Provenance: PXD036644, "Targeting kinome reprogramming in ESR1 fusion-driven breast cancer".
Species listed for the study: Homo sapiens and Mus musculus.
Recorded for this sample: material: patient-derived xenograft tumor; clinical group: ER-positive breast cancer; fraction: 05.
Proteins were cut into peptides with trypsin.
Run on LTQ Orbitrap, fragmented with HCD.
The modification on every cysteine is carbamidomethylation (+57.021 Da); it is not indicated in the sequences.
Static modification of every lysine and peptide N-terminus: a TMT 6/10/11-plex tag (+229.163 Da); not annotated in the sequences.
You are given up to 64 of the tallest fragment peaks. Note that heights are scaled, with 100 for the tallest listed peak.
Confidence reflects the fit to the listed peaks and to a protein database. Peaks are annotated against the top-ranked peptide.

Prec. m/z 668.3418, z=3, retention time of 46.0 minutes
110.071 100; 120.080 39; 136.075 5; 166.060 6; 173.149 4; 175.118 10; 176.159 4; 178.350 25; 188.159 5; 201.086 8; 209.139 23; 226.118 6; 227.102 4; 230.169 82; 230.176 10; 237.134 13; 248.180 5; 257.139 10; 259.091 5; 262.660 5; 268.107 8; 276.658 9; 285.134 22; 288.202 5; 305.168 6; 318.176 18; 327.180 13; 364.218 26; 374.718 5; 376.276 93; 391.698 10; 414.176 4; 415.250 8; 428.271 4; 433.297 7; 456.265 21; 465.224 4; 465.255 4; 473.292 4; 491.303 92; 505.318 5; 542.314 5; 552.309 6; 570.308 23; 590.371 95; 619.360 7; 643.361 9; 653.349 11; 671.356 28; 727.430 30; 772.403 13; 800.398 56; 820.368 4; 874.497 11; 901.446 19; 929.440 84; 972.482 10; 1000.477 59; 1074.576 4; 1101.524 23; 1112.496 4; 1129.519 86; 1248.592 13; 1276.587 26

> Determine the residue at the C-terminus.
Residue: lysine (K).

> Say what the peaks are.
m/z 376.276: y_1+ +K
m/z 491.303: y_2+ +D
m/z 590.371: y_3+ +V
m/z 727.430: y_4+ +H
m/z 364.218: y_4++
m/z 874.497: y_5+ +F
m/z 1074.576: y_7+ +AE
m/z 456.265: b_2+ +PE
m/z 570.308: b_3+ +N
m/z 671.356: b_4+ +T
m/z 800.398: b_5+ +E
m/z 929.440: b_6+ +E
m/z 1000.477: b_7+ +A
m/z 1129.519: b_8+ +E
m/z 1276.587: b_9+ +F
m/z 473.292: y_2-H2O+
m/z 653.349: b_4-H2O+
m/z 1112.496: b_8-NH3+
m/z 428.271: a_2+
m/z 542.314: a_3+
m/z 643.361: a_4+
m/z 772.403: a_5+
m/z 901.446: a_6+
m/z 972.482: a_7+
m/z 1101.524: a_8+
m/z 1248.592: a_9+
m/z 201.086: internal EA
m/z 209.139: internal HV-CO
m/z 237.134: internal HV
m/z 257.139: internal FH-CO
m/z 259.091: internal EE
m/z 285.134: internal FH
m/z 414.176: internal EFH
m/z 110.071: H immonium
m/z 120.080: F immonium
m/z 230.169: intact tag

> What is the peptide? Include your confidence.
  PENTEEAEFHVDK (prob. 99%)

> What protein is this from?
Alpha-1-antitrypsin 1-2 (Serpina1b, P22599, Mus musculus), residues 218 to 230.

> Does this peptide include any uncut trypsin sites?
No.

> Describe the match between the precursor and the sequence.
Error in ppm: -0.7 (calculated m/z 668.3423).

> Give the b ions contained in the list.
b2, b3, b4, b5, b6, b7, b8 and b9.